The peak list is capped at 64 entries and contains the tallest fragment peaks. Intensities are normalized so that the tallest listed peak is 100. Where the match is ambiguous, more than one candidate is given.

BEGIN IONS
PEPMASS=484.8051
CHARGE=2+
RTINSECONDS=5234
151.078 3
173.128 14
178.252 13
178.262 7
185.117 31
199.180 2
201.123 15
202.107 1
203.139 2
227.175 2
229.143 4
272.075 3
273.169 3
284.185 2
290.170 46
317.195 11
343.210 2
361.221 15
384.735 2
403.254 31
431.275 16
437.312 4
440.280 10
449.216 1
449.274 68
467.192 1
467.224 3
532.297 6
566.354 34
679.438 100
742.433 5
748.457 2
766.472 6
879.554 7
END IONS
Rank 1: LLPLELSLA (99%)
Formula: C46H81N9O13; Mass error: +0.3 ppm; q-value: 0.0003; Taxon: Homo sapiens; Residues the ladder does not order: P3-L4
Fragment assignments: 203.14 (y2), 290.17 (y3), 403.25 (y4), 532.30 (y5), 742.43 (y7), 227.18 (b2), 437.31 (b4), 566.35 (b5), 679.44 (b6), 766.47 (b7), 879.55 (b8), 748.46 (b7-H2O), 199.18 (a2), 173.13 (int. LS-CO), 201.12 (int. LS)

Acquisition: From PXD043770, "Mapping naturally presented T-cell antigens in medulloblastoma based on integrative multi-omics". Organism of origin: Homo sapiens. Conditions of this sample: material: brain tumor tissue; clinical group: medulloblastoma; extract: HLA class I immunoprecipitation (W6/32). Digestion: none; peptides measured without protease treatment. The measurements used Orbitrap Fusion Lumos as the mass spectrometer and CID for fragmentation.